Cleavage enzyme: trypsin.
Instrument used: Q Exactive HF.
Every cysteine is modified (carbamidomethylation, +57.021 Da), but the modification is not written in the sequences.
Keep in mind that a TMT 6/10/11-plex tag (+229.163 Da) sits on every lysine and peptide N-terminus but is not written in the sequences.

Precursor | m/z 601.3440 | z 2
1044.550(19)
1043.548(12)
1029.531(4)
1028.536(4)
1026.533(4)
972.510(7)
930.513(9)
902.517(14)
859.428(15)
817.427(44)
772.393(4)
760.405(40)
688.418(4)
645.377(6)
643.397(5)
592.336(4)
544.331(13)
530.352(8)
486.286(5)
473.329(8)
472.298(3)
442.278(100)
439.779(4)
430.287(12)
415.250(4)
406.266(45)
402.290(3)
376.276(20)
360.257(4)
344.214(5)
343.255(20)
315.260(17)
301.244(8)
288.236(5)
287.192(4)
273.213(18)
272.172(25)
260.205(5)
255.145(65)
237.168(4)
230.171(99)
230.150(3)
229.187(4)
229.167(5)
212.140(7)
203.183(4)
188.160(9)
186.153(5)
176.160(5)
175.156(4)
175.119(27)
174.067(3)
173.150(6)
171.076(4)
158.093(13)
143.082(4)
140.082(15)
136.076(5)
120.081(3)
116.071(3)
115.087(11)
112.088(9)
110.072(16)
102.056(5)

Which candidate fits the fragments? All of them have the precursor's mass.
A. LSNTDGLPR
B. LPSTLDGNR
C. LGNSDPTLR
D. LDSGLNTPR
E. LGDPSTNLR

Candidate A: LSNTDGLPR. How many b and y ions match? 12 for A, 3 for B, 3 for C, 5 for D and 3 for E.

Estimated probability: 99%
Identified fragments: 175.119 (y1), 272.172 (y2), 442.278 (y4), 772.393 (y7), 859.428 (y8), 343.255 (b1), 430.287 (b2), 544.331 (b3), 645.377 (b4), 760.405 (b5), 817.427 (b6), 930.513 (b7), 158.093 (y1-NH3), 255.145 (y2-NH3), 315.260 (a1), 402.290 (a2), 902.517 (a7), 592.336 (precursor-H2O²⁺), 112.088 (imm(R-NH3)), 230.171 (intact tag)